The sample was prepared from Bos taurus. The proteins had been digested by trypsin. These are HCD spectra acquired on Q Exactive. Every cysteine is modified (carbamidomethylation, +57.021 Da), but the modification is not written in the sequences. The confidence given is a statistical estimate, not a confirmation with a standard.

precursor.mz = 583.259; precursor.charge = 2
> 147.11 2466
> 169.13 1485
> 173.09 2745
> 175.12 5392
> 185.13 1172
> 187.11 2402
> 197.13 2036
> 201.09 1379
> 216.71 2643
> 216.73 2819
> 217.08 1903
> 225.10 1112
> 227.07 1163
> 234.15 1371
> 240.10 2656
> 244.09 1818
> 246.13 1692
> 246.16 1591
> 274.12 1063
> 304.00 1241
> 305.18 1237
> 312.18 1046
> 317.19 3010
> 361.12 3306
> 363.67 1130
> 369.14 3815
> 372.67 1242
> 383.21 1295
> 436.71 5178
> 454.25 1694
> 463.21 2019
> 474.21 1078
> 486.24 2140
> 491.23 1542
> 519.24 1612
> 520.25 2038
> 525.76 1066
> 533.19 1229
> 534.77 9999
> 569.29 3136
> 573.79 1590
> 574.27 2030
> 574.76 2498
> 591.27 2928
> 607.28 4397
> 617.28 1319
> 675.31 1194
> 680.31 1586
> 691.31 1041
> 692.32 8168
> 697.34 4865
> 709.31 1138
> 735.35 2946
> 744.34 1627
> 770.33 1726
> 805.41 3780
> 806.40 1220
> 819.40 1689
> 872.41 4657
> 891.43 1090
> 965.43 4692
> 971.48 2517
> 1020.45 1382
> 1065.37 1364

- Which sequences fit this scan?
  1. AECLTQCGAR (prob. 0.99)

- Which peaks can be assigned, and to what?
  173.09 a2 | 175.12 y1 | 201.09 b2 | 246.16 y2 | 361.12 b3 | 463.21 y4 | 474.21 y8-H2O 2+ | 591.27 y5 | 692.32 y6 | 805.41 y7 | 965.43 y8

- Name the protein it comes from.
  procollagen-proline 3-dioxygenase (P3H3, A0AAA9T1J2), residues 114 to 123.

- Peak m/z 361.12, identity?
  Assignment for m/z 361.12: b3, i.e. the first 3 residues (AEC), charge 1+.

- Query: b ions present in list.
  b2 and b3.